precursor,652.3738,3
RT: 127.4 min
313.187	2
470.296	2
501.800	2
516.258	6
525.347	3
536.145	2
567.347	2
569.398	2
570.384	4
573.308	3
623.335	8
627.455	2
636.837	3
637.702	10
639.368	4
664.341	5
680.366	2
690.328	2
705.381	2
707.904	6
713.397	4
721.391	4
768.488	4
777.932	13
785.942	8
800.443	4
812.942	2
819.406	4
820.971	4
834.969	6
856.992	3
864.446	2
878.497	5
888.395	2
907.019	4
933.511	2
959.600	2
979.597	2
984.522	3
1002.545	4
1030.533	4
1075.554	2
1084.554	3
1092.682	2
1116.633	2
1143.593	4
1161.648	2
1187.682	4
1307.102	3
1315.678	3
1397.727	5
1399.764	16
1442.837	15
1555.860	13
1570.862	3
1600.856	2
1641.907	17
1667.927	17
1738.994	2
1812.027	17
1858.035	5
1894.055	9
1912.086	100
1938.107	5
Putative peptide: SLLAWQSLRRDVQ(deam)LIR 25% / another sequence or form 75%
Measured neutral mass: 1954.100 Da
Marked peaks: b12++ = 713.397, b13++ = 777.932, y12++ = 785.942, y13-NH3++ = 812.942, y12 = 1570.862, y13 = 1641.907, b14 = 1667.927

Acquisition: Taxon: Homo sapiens. Recorded for this sample: material: esophageal biopsy. Digestion enzyme: trypsin. The spectra were recorded on timsTOF Pro 2.